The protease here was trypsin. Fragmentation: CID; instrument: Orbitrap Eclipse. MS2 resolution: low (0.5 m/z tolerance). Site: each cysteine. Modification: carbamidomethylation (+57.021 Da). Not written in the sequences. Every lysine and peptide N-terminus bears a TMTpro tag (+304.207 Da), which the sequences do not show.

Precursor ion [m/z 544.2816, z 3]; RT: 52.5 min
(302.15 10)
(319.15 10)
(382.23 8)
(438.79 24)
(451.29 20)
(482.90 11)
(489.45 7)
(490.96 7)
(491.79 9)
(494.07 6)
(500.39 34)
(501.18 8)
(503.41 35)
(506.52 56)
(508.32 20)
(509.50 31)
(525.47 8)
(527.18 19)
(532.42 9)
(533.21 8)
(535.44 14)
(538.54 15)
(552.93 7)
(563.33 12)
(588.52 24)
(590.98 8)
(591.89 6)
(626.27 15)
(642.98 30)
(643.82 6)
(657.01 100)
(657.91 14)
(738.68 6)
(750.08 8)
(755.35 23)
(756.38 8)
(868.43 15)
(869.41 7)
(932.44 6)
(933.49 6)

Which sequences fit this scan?
YSAELHVAHWN
Probability correct: 99%

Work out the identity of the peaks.
y2-NH3 at 302.15, y2 at 319.15, y6^2 at 382.23, y7^2 at 438.79, b10^3 at 500.39, y8^2 or b6^2 at 503.41, y4 at 527.18, b7^2 at 552.93, b8^2 at 588.52, y5 or b3 at 626.27, b9^2 at 657.01, b10^2 at 750.08, b4 at 755.35, b4 13C at 756.38, b5 at 868.43, b5 13C at 869.41

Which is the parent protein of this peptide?
Carbonic anhydrase 1 (CA1, P00915), residues 115 to 125.

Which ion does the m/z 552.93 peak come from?
The signal at m/z 552.93 corresponds to b7^2, namely the first 7 residues (YSAELHV), charge 2+.

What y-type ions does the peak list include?
y2, y4, y6 and y7.